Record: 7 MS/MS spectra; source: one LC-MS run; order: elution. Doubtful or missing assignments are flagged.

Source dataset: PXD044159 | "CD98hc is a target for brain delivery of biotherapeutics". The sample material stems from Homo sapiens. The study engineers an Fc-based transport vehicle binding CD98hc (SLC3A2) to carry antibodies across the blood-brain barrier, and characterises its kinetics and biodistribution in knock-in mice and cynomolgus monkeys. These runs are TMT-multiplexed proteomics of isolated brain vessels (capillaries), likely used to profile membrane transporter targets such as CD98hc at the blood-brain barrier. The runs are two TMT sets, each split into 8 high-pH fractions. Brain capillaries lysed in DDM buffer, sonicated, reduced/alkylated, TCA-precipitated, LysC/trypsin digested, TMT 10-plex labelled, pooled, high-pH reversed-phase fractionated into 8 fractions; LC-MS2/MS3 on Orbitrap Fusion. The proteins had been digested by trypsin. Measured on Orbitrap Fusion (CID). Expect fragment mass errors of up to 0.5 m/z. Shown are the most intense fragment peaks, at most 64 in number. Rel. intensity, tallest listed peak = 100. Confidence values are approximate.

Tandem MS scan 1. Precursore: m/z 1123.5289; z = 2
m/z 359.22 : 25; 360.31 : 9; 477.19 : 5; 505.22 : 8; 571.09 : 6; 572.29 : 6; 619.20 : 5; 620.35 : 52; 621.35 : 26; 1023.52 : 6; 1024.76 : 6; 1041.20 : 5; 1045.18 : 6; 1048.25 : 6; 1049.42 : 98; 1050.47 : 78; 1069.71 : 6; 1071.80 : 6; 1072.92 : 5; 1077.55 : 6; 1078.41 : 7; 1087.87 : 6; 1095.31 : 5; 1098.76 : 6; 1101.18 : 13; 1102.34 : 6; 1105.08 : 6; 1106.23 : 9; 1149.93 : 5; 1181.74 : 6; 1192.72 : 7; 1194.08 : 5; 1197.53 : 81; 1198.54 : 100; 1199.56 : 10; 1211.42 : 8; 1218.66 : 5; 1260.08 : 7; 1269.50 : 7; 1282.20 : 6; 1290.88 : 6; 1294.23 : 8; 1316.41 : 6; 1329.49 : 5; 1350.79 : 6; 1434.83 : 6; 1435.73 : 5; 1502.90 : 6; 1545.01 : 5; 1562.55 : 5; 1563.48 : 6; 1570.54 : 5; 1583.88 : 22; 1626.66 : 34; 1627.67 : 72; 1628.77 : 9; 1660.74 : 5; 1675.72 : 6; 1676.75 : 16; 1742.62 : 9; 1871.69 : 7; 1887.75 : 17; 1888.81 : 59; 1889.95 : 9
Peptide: K[+229.1629]FDGPC[+57.0215]DPC[+57.0215]QGALPDPSR 0.85 / [+229.1629]-KFDGPC[+57.0215]DPC[+57.0215]QGALPDPSR 0.05
Fragment annotation (best match): y3 = 359.22 | y3 iso1 = 360.31 | a2 = 477.19 | b2 = 505.22 | b3 = 620.35 | b3 iso1 = 621.35 | b7 = 1049.42 | b7 iso1 = 1050.47 | y11 = 1197.53 | b12 = 1562.55 | b12 iso1 = 1563.48 | y15 = 1626.66 | b13 = 1675.72 | y17-NH3 = 1871.69 | b15 = 1887.75 | y17 = 1888.81 | y17 iso1 = 1889.95

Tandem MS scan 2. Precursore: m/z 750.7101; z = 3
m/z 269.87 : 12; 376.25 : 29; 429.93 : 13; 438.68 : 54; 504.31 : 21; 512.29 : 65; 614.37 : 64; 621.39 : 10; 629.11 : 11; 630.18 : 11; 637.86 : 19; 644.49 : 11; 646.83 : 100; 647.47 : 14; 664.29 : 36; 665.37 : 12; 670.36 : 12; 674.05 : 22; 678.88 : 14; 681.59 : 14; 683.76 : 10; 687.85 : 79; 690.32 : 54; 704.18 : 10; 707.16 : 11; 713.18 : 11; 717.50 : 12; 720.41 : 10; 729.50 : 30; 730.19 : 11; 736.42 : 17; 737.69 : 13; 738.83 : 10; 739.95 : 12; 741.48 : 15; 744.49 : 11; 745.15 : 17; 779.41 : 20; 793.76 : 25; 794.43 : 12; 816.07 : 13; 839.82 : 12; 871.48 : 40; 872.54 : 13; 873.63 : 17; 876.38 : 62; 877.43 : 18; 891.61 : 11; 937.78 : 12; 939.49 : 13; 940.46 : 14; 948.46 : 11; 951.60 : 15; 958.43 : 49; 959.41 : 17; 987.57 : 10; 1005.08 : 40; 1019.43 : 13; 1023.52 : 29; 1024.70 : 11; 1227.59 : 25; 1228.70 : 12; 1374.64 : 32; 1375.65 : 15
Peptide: IQLEHHISPGDFPDC[+57.0215]QK[+229.1629] 0.99
Fragment annotation: y1 = 376.25 | y5(2+) = 438.68 | y2 = 504.31 | y6(2+) = 512.29 | b11(2+) = 614.37 | b5 = 621.39 | y9(2+) = 646.83 | y3 = 664.29 | y3 iso1 = 665.37 | b12-H2O(2+) = 678.88 | b12(2+) = 687.85 | y10(2+) = 690.32 | y16(3+) = 713.18 | b13(2+) = 736.42 | y4 = 779.41 | b14(2+) = 793.76 | b7 = 871.48 | b7 iso1 = 872.54 | y5 = 876.38 | y5 iso1 = 877.43 | b16(2+) = 937.78 | b8-H2O = 940.46 | y14(2+) = 948.46 | b8 = 958.43 | b8 iso1 = 959.41 | y15(2+) = 1005.08 | y6 = 1023.52 | y6 iso1 = 1024.70 | b11 = 1227.59 | b11 iso1 = 1228.70 | b12 = 1374.64 | b12 iso1 = 1375.65

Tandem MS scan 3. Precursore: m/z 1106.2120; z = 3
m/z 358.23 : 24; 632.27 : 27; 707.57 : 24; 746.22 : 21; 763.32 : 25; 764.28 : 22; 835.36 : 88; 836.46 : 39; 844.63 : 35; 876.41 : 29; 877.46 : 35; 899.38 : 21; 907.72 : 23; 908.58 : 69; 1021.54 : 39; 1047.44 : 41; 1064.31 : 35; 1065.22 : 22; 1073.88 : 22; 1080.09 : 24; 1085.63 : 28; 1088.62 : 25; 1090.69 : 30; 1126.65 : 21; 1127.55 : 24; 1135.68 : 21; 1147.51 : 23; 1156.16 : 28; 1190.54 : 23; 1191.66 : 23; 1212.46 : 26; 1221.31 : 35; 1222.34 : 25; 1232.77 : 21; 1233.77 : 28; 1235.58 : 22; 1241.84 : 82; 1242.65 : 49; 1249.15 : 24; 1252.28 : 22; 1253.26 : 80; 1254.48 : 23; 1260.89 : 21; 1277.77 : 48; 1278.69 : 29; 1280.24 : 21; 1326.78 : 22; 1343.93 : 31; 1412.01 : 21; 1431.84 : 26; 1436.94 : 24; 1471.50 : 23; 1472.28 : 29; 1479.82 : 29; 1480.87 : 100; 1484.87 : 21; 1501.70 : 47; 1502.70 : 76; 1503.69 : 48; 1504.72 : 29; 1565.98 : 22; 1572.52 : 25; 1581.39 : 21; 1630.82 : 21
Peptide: [+229.1629]-GAPPPGEPGLSHSGSEQ[+0.9840]PEQTGLLMGGASGGAR 0.60
Fragment annotation: b2 = 358.23 | y8 = 632.27 | b13(2+) = 707.57 | y9-NH3 = 746.22 | y9 = 763.32 | b7 = 835.36 | b7 iso1 = 836.46 | y10 = 876.41 | b17-H2O(2+) = 899.38 | b17(2+) = 908.58 | b19(2+) = 1021.54 | y22(2+) = 1064.31 | b20(2+) = 1085.63 | y13 = 1147.51 | b23(2+) = 1221.31 | y26-H2O(2+) = 1232.77 | y26(2+) = 1241.84 | b24(2+) = 1277.77 | b12 = 1326.78 | y30(2+) = 1431.84 | y16 = 1501.70 | y17 = 1630.82

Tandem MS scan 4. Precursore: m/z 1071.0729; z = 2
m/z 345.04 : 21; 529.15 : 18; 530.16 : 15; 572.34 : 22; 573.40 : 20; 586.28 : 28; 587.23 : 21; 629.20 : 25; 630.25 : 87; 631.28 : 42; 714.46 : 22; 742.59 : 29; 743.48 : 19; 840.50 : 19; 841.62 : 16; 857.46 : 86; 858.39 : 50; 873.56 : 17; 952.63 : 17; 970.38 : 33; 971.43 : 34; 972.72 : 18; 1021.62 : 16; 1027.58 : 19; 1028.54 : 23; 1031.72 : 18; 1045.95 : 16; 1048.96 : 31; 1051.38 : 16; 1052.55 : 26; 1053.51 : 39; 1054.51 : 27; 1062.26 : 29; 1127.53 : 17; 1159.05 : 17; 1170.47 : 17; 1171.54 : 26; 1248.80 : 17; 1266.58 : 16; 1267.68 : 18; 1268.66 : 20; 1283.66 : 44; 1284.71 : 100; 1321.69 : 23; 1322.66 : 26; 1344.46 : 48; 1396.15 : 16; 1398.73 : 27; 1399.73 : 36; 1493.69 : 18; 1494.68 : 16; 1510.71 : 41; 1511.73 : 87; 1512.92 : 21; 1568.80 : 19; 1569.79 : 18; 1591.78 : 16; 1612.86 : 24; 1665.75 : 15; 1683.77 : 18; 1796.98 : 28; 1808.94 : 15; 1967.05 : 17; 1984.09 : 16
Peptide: [+229.1629]-DLNGIDLTPVQ[+0.9840]DTPVASR 0.25 / [+229.1629]-DLNGIDLTPVQDTPVASR as its M+1 isotope 0.10
Fragment annotation (best match): b3 = 572.34 | y11(2+) = 586.28 | b4 = 629.20 | y6 = 630.25 | y6 iso1 = 631.28 | a5 = 714.46 | b6-NH3 = 840.50 | b6 = 857.46 | b6 iso1 = 858.39 | b7-H2O = 952.63 | b7 = 970.38 | y10-H2O = 1052.55 | b8-H2O or y10-NH3 = 1053.51 | precursor-H2O(2+) = 1062.26 | y11 = 1171.54 | y12-H2O = 1266.58 | b10 = 1267.68 | y12 = 1284.71 | y13 = 1399.73 | b12-H2O = 1493.69 | b12-H2O iso1 = 1494.68 | b12 = 1511.73 | y15 = 1569.79 | b13 = 1612.86 | y16-H2O = 1665.75 | y16 = 1683.77 | y17 = 1796.98 | b15 = 1808.94 | b17 = 1967.05

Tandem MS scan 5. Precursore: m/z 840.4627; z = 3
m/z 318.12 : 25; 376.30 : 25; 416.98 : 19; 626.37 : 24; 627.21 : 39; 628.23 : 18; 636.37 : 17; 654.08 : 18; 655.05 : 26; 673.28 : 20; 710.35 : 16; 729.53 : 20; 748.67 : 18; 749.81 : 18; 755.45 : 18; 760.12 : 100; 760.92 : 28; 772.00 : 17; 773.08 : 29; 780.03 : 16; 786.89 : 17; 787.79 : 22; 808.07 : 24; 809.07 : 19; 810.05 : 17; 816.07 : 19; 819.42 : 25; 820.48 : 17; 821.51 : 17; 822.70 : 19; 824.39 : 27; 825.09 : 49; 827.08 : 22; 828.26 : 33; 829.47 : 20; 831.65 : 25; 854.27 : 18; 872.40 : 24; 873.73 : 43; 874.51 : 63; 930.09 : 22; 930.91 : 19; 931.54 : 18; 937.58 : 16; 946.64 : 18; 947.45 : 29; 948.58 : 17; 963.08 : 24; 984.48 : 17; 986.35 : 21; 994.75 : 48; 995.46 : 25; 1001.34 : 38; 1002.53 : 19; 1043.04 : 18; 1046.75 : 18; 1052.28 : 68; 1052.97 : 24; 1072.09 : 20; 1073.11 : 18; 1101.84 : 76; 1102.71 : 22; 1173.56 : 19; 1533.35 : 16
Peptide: M[+15.9949]GLVDQLVEPLGPGLK[+229.1629]PPEER 0.99
Fragment annotation: b3 = 318.12 | b4 = 416.98 | y5 = 627.21 | y5 iso1 = 628.23 | y10(2+) = 655.05 | y12(2+) = 760.12 | y13(2+) = 824.39 | b8-H2O = 854.27 | b8 = 872.40 | y14(2+) = 873.73 | b16(2+) = 947.45 | y6 = 984.48 | y16(2+) = 994.75 | b17(2+) = 995.46 | b9 = 1001.34 | b9 iso1 = 1002.53 | y17(2+) = 1052.28 | y18(2+) = 1101.84 | b20(2+) = 1173.56

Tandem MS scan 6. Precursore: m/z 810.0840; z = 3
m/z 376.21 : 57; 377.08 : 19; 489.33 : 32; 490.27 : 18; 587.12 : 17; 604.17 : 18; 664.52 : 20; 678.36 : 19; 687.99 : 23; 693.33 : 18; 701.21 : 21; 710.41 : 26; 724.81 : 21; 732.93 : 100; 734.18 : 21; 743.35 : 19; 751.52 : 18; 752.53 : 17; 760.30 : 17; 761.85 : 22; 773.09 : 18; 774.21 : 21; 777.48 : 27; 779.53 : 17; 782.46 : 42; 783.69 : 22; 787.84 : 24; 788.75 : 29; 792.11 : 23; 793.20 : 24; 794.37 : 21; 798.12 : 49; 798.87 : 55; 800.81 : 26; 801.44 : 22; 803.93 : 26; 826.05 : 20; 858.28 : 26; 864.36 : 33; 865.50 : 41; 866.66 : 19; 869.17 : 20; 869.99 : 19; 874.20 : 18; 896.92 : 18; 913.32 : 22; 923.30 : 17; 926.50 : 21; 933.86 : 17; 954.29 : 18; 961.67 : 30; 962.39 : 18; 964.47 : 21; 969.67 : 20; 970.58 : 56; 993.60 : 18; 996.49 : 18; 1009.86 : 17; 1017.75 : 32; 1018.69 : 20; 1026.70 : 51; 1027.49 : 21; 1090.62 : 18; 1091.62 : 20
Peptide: [+229.1629]-TFAEVTDLDNEVNN[+0.9840]M[+15.9949]LK[+229.1629] 0.80 / [+229.1629]-TFAEVTDLDNEVN[+0.9840]NM[+15.9949]LK[+229.1629] 0.15
Fragment annotation (best match): y1 = 376.21 | y1 iso1 = 377.08 | y2 = 489.33 | b4 = 678.36 | b11(2+) = 732.93 | y4 = 751.52 | b5 = 777.48 | b12(2+) = 782.46 | y5 = 865.50 | y5 iso1 = 866.66 | b14(2+) = 896.92 | y6 = 964.47 | b15(2+) = 970.58 | b7 = 993.60 | b16(2+) = 1026.70

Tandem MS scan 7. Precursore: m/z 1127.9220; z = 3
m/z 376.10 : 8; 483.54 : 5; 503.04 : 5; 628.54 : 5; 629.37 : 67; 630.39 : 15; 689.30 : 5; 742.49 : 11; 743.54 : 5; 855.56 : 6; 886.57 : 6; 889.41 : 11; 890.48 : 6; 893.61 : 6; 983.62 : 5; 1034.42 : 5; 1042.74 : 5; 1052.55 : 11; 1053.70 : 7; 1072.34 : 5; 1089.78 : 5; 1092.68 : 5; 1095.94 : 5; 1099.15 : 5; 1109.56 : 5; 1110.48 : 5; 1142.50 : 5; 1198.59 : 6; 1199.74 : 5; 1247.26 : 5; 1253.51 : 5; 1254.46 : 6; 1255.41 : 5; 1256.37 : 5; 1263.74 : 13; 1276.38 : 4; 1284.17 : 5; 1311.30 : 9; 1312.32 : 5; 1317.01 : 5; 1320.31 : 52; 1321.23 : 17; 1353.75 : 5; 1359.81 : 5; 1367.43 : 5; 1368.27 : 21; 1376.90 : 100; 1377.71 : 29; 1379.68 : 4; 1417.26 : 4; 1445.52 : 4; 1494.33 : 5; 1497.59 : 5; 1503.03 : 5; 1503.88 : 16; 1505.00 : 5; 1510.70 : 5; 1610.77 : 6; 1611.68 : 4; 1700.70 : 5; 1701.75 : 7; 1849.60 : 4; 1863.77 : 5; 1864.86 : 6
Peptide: [+229.1629]-SSVGETVYGGSDELSDDITQQQLLPGVK[+229.1629] as its M+1 isotope 0.85
Fragment annotation: y4 = 629.37 | y4 iso1 = 630.39 | b5 = 689.30 | y5 = 742.49 | y5 iso1 = 743.54 | y6 = 855.56 | b7 = 889.41 | b7 iso1 = 890.48 | y7 = 983.62 | b8-H2O = 1034.42 | b8 = 1052.55 | b8 iso1 = 1053.70 | y18-H2O(2+) = 1099.15 | b9 = 1109.56 | b11 = 1253.51 | b22(2+) = 1263.74 | b23-H2O(2+) = 1311.30 | b23(2+) = 1320.31 | b24(2+) = 1376.90 | b27-H2O(2+) = 1494.33 | b13 = 1497.59 | b14 = 1610.77 | b14 iso1 = 1611.68